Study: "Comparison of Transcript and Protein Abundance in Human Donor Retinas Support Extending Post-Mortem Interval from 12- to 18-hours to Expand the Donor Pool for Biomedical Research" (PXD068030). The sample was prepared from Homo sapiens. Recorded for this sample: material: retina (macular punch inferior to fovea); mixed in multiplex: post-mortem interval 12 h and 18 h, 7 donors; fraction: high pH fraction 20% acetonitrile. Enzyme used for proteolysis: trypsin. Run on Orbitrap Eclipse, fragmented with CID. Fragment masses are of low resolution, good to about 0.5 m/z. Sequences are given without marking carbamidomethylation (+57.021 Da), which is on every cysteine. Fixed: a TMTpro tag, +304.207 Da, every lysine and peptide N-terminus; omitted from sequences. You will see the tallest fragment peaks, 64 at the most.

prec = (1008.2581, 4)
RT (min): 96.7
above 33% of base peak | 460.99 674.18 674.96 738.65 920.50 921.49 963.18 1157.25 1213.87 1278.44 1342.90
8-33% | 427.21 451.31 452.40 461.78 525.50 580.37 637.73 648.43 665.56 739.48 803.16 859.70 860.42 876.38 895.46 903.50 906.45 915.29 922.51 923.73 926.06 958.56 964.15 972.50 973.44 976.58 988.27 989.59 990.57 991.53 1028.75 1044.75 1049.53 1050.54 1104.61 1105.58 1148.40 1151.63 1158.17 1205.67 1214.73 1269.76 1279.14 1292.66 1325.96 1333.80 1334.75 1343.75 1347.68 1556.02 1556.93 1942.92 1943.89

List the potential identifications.
ETINNLDTSSSDFTILQEIEEPSLEPENEK
P(correct): 0.99

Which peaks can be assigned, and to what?
y1: 451.31
y5(2+): 460.99
y6(2+): 525.50
y2: 580.37
b3: 648.43
y9(2+): 674.18
y10(2+): 738.65
y11(2+): 803.16
y12(2+): 859.70
b5: 876.38
y5-NH3: 903.50
y5: 920.50
b15-H2O(2+): 963.18
y14(2+): 988.27
b6: 989.59
b16(2+): 1028.75
y15(2+): 1044.75
y6: 1049.53
b7: 1104.61
b7 iso1: 1105.58
y17(2+): 1151.63
b18(2+): 1157.25
b8: 1205.67
b19(2+): 1213.87
b20(2+): 1278.44
b9: 1292.66
b21-H2O(2+): 1333.80
b21(2+): 1342.90
b25(2+): 1556.02
b15: 1942.92
b15 iso1: 1943.89

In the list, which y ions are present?
y1, y2, y5, y6, y9, y10, y11, y12, y14, y15 and y17.

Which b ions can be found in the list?
b3, b5, b6, b7, b8, b9, b15, b16, b18, b19, b20, b21 and b25.